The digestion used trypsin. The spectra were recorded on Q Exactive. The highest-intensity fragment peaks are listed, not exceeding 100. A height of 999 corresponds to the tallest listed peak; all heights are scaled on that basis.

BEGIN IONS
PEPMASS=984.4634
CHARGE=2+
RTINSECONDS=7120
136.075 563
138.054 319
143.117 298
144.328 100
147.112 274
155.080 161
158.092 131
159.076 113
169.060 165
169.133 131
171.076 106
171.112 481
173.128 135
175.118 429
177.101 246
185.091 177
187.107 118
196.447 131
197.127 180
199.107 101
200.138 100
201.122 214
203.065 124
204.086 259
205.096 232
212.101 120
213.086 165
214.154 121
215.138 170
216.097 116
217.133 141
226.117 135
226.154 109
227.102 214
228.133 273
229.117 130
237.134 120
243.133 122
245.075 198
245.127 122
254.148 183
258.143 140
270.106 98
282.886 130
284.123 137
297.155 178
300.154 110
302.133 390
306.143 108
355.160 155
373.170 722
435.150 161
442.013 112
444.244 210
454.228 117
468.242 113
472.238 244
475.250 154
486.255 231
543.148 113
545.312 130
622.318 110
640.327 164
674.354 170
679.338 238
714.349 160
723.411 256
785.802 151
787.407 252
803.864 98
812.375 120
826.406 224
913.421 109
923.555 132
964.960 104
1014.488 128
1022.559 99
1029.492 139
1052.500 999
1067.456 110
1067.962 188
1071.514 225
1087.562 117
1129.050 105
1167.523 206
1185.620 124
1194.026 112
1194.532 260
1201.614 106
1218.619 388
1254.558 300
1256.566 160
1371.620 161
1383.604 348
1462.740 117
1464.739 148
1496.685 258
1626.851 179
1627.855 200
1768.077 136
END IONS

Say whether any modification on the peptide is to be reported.
No modifications to list.

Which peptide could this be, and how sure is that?
AVSDVLESDPEFGFEQAK
Reliability: very strong, 99%
Alternative assignments: none close

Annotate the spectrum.
143.117: a2, 147.112: y1, 171.112: b2, 200.138: y2-H2O, 201.122: y2-NH3, 258.143: b3, 284.123: int(VSD-H2O), 302.133: int(VSD), 355.160: b4-H2O, 373.170: b4, 444.244: a5, 454.228: b5-H2O, 472.238: b5, 475.250: y4, 622.318: y5, 679.338: y6, 826.406: y7, 1052.500: y9, 1167.523: y10, 1254.558: y11, 1383.604: y12, 1496.685: y13

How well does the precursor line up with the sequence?
Error -1.9 ppm vs. calculated m/z 984.4653.

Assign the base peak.
At m/z 1052.500 the ion is y9, which denotes the last 9 residues (PEFGFEQAK), charge 1+.